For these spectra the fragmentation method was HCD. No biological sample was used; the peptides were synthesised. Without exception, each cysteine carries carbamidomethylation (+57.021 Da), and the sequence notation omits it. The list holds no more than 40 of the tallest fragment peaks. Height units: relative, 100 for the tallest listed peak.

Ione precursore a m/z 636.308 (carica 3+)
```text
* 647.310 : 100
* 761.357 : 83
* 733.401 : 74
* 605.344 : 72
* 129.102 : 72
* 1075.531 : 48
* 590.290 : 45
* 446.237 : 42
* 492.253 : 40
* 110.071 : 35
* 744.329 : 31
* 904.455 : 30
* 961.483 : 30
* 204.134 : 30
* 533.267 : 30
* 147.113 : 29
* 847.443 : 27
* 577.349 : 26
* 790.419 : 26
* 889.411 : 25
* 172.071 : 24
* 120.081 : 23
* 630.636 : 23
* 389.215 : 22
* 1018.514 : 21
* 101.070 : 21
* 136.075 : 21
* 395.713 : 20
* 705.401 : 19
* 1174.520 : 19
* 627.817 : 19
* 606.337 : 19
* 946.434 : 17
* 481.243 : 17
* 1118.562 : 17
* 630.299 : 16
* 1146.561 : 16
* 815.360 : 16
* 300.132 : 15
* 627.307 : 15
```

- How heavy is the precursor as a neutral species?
  Evaluating 3 × (m/z − 1.00728) gives 1905.902 Da.

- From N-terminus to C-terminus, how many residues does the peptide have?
  Residues: 22.

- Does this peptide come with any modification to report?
  No, there is none to report.

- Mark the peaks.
  647.310,y8
761.357,y9
733.401,b6
605.344,b5
129.102,y1-H2O
1075.531,b12
590.290,y7
446.237,y5
492.253,b4
744.329,y9-NH3
904.455,b9
961.483,b10
204.134,y2
533.267,y6
147.113,y1
847.443,b8
577.349,a5
790.419,b7
889.411,y11
172.071,internal-NG
120.081,Imm-F
630.636,p-NH3^3
389.215,y4
1018.514,b11
101.070,Imm-Q
395.713,b7^2
705.401,a6
1174.520,y16
946.434,y12
481.243,b10^2
1118.562,a13
630.299,p-H2O^3
1146.561,b13
815.360,y10-NH3
300.132,internal-QGGG

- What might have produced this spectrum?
  RTFSLQGGGGGGANGGSGGQGK [99%]

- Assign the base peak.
  The peak at m/z 647.310 is y8: the last 8 residues (GGSGGQGK), charge 1+.